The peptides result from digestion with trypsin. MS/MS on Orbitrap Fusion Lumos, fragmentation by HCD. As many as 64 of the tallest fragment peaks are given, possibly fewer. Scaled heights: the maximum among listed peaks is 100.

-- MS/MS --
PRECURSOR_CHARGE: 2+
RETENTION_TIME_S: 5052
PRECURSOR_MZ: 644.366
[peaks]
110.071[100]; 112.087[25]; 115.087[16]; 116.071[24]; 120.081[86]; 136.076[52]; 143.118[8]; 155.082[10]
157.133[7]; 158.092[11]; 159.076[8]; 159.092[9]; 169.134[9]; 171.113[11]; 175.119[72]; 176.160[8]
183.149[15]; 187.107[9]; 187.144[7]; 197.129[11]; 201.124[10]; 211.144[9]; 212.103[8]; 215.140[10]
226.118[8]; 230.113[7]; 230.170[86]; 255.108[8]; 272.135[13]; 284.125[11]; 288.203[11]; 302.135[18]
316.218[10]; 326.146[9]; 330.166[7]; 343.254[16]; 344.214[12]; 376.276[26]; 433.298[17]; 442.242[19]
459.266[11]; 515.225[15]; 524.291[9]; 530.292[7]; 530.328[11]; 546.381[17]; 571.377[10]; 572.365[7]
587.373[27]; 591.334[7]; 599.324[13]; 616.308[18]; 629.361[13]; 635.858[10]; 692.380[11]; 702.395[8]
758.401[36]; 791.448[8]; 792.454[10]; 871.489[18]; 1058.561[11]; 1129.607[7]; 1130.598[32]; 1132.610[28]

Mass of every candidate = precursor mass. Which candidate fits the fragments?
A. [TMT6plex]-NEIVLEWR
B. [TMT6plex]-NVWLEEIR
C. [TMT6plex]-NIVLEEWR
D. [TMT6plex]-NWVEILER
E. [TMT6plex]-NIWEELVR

D, sequence [TMT6plex]-NWVEILER. Totals of matched b and y ions: 3 for A, 5 for B, 2 for C, 7 for D and 2 for E.

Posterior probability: 99%
Peak annotations:
175.119 y1
530.328 y4
344.214 b1
530.292 b2
629.361 b3
758.401 b4
871.489 b5
158.092 y1-NH3
316.218 a1
635.858 precursor-NH3++
112.087 R-NH3 immonium
159.092 W immonium
230.170 intact tag